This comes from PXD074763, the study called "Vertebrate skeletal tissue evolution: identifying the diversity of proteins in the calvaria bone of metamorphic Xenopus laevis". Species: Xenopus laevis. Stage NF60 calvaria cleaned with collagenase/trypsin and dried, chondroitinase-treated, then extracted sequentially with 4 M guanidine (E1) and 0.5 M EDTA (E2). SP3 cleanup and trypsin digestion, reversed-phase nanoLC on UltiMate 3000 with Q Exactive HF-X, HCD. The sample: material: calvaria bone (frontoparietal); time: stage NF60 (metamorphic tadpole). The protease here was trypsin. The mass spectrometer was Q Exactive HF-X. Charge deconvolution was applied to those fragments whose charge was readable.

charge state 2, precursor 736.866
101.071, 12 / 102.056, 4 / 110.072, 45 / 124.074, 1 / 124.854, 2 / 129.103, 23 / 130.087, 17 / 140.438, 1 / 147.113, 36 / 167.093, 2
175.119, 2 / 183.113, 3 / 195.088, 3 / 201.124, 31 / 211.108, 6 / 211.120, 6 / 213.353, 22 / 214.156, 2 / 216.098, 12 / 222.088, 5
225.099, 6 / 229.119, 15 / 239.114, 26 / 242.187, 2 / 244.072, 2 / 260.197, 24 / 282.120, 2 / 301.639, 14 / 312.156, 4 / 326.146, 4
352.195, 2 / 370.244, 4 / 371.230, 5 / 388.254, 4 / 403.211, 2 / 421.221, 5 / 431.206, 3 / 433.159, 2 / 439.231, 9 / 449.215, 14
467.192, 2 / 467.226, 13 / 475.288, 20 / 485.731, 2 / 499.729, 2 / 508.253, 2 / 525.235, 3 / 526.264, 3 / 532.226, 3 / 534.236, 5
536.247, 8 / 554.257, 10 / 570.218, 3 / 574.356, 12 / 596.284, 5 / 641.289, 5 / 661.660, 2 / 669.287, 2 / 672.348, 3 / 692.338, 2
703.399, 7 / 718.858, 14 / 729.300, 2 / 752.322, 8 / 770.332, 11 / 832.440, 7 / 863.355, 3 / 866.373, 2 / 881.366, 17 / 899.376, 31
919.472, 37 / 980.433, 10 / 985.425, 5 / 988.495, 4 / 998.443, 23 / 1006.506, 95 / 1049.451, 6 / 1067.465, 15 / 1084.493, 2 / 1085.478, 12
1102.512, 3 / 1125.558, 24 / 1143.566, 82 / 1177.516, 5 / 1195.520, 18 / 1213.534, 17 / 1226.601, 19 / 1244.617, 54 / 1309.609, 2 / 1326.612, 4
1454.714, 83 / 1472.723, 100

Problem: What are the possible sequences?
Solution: EVTHSSEEVSQIK 0.99

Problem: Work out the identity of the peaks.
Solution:
y1+: 147.113
y2+: 260.197
y3+: 388.254
y4+: 475.288
y5+: 574.356
y6+: 703.399
y7+: 832.440
y8+: 919.472
y9+: 1006.506
y10+: 1143.566
y11+: 1244.617
y12++: 672.348
b2+: 229.119
b4+: 467.226
b5+: 554.257
b6+: 641.289
b7+: 770.332
b8+: 899.376
b9+: 998.443
b9++: 499.729
b10+: 1085.478
b11+: 1213.534
b12+: 1326.612
y1-H2O+: 129.103
y1-NH3+: 130.087
y2-H2O+: 242.187
y3-H2O+: 370.244
y3-NH3+: 371.230
y9-H2O+: 988.495
y10-H2O+: 1125.558
y11-H2O+: 1226.601
b2-H2O+: 211.108
b3-H2O+: 312.156
b4-H2O+: 449.215
b5-H2O+: 536.247
b7-H2O+: 752.322
b8-H2O+: 881.366
b9-H2O+: 980.433
b10-H2O+: 1067.465
b10-H2O++: 534.236
b11-H2O+: 1195.520
a1+: 102.056
a2+: 201.124
a4+: 439.231
a5+: 526.264
precursor+: 1472.723
internal-TH-CO: 211.120
internal-SQ: 216.098
internal-HS: 225.099
internal-TH: 239.114
internal-THS: 326.146
internal-SSEE: 433.159
immonium Q: 101.071
immonium H: 110.072

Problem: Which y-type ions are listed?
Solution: y1, y2, y3, y4, y5, y6, y7, y8, y9, y10, y11 and y12.

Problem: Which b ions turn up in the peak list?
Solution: b2, b4, b5, b6, b7, b8, b9, b10, b11 and b12.

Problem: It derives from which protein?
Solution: Dentin matrix acidic phosphoprotein 1 (LOC108706126, A0A8J0UA39), residues 529 to 541 (shared; other genes: 2).

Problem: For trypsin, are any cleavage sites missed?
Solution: No.